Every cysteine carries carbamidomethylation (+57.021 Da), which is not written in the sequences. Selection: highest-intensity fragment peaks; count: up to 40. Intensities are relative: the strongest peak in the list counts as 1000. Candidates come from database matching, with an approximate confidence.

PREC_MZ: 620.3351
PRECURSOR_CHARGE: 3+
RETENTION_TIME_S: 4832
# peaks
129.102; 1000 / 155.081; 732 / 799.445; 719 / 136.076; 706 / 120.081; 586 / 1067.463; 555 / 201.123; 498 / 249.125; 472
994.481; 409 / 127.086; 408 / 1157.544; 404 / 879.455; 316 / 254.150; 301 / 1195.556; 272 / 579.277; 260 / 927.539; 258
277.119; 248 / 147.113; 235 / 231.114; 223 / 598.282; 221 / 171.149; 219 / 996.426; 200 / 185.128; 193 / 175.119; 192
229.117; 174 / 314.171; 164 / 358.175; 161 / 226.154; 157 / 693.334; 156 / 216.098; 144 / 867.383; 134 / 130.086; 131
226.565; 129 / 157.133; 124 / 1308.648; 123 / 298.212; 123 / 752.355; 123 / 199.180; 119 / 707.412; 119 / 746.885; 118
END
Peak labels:
immonium F	120.081
a2	127.086
b2	155.081
y1	175.119
a3	226.154
b3	254.150
internal-LAI	298.212
y10++	598.282
y13++	746.885
y6	752.355
y7	867.383
y8	996.426
y9	1067.463
y10	1195.556
y11	1308.648
Proposed peptide: GPVLAIIKAEDFDDSLR
Estimated confidence: 0.99
Mods: none
Chemical formula: C83H135N21O27
Calculated mass: 1857.9836 Da
Precursor error: -0.1 ppm
Neutral mass: 1857.983 Da
Order not shown by the fragments: G1-P2, A5-I6, F12-L16

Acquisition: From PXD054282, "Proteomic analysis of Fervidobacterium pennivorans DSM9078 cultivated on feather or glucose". Species: Fervidobacterium pennivorans DSM 9078. Sample conditions: strain: DSM 9078; genome: CP003260. Digestion was done with trypsin. These spectra were measured on Orbitrap Exploris 480.